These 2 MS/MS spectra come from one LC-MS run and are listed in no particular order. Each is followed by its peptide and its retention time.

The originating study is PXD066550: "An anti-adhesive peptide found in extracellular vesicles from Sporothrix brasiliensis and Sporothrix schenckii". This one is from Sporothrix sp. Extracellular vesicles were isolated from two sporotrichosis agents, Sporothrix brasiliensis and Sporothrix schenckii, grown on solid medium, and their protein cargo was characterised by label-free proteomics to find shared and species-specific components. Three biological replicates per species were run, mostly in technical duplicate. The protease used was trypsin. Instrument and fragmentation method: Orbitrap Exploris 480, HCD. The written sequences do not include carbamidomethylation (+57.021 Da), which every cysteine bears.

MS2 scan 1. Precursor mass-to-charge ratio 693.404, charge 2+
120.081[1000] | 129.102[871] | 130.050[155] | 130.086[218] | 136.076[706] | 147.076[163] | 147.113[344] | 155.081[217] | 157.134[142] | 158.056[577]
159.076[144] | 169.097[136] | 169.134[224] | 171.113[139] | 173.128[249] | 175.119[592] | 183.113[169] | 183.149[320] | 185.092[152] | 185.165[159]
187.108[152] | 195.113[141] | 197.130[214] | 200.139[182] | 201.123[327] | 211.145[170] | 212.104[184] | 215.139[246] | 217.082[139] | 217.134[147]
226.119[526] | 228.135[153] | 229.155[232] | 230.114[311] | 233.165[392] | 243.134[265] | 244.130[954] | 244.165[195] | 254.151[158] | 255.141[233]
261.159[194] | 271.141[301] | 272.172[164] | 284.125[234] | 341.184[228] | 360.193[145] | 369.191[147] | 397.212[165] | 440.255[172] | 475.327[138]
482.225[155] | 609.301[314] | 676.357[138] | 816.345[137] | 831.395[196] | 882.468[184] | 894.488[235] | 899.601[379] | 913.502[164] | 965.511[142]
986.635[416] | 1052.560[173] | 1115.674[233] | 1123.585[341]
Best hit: [Carbamyl]-NIESPTLLSLKK
Reliability: 90%
Alternative assignments: none
Assigned peaks:
y1-H2O 129.102
y1-NH3 130.086
y1 147.113
b1 158.056
b2 271.141
y4 475.327
y8 899.601
y9 986.635
y10 1115.674
Elution time: 70.0 minutes

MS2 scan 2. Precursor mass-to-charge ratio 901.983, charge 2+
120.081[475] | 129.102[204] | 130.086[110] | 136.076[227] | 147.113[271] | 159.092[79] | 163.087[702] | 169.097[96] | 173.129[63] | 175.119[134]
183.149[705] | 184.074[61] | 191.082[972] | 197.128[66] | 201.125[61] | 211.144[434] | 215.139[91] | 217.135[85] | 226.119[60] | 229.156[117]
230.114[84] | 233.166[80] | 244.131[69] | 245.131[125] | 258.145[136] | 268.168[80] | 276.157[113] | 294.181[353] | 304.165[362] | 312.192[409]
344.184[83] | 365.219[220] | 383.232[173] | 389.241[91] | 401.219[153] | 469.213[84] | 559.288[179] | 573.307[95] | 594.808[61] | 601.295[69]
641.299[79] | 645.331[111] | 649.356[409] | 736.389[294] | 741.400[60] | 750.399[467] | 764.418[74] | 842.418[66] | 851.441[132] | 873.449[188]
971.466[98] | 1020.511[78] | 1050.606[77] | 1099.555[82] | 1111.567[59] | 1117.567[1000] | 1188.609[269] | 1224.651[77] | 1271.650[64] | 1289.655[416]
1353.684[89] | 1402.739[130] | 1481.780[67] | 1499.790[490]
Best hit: [Carbamyl]-FLPITAPFHSPYLEK
Reliability: 90%
Alternative assignments: none
Assigned peaks:
imm F 120.081
y1-H2O 129.102
y1-NH3 130.086
imm Y 136.076
y1 147.113
a1 163.087
internal-AP 169.097
internal-LP-CO 183.149
b1 191.082
internal-IT-H2O 197.128
internal-LP 211.144
internal-IT 215.139
internal-PF-CO 217.135
internal-PF 245.131
y2-H2O 258.145
y2 276.157
internal-PIT-H2O 294.181
b2 304.165
internal-PIT 312.192
internal-PITA 383.232
y3 389.241
b3 401.219
y9^2+ 559.288
y10^2+ 594.808
y11^2+ 645.331
y5 649.356
y6 736.389
y13-H2O^2+ 741.400
y13^2+ 750.399
y7 873.449
y8 1020.511
y9-H2O 1099.555
y9 1117.567
y10 1188.609
y11-H2O 1271.650
y11 1289.655
y12 1402.739
y13-H2O 1481.780
y13 1499.790
Elution time: 93.3 minutes